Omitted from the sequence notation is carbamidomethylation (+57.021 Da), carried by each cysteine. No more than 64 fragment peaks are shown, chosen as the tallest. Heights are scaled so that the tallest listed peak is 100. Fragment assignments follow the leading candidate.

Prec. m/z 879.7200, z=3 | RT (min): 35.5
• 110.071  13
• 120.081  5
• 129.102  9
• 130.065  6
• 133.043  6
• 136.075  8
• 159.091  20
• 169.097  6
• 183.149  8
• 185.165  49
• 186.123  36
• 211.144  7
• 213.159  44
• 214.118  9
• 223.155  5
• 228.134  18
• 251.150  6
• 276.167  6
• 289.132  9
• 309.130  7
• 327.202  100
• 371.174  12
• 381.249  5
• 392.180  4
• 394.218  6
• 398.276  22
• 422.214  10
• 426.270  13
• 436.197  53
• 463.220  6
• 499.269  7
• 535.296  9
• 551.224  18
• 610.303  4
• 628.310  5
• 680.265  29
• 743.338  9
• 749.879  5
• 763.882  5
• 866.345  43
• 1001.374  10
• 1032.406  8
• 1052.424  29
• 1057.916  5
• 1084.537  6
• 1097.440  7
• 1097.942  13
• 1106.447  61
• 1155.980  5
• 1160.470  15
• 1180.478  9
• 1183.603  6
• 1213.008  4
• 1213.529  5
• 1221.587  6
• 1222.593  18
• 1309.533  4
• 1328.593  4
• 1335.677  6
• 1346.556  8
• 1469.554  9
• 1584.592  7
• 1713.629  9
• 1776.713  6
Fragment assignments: 276.167 [y2 +RT]; 436.197 [y3 +C]; 551.224 [y4 +D]; 680.265 [y5 +E]; 866.345 [y6 +W]; 1052.424 [y7 +W]; 1180.478 [y8 +Q]; 1309.533 [y9 +E]; 1469.554 [y10 +C]; 1584.592 [y11 +D]; 1713.629 [y12 +E]; 1001.374 [y14^2+ +CK]; 1057.916 [y15^2+ +L]; 1106.447 [y16^2+ +P]; 1155.980 [y17^2+ +V]; 1213.008 [y18^2+ +N]; 213.159 [b2 +VL]; 327.202 [b3 +N]; 426.270 [b4 +V]; 1097.440 [y16-18^2+]; 1097.942 [y16-17^2+]; 185.165 [a2]; 398.276 [a4]; 183.149 [PL-28 internal]; 186.123 [NV-28 internal]; 211.144 [PL internal]; 214.118 [NV internal]; 228.134 [LN internal]; 289.132 [CK internal]; 371.174 [PLC internal]; 499.269 [PLCK internal]; 628.310 [PLCKE internal]; 743.338 [PLCKED internal]; 133.043 [C(cam) immonium]; 159.091 [W immonium]
Peptide call: VLNVPLCKEDCEQWWEDCRT (near certain, 99%)
Modified residues: only the fixed ones
Formula: C112H169N31O37S3
Mass error: -2.9 ppm
Matched intensity: 77%
Protein match: Folate receptor alpha (FOLR1, P15328)
Position in protein: 129-148
Organism: Homo sapiens
Observed mass: 2636.138 Da
Residues whose order the peaks leave open: V1-L2, C7-K8, R19-T20

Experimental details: Biological source: Homo sapiens. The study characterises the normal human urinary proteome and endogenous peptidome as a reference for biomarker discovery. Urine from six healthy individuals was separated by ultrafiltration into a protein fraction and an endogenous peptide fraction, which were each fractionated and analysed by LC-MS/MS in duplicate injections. Sample conditions: material: urine; clinical group: healthy; extract: protein fraction (ultrafiltration retentate, digested); fraction: fraction 6; method: LC-MS/MS, Q Exactive. Ions fragmented via HCD.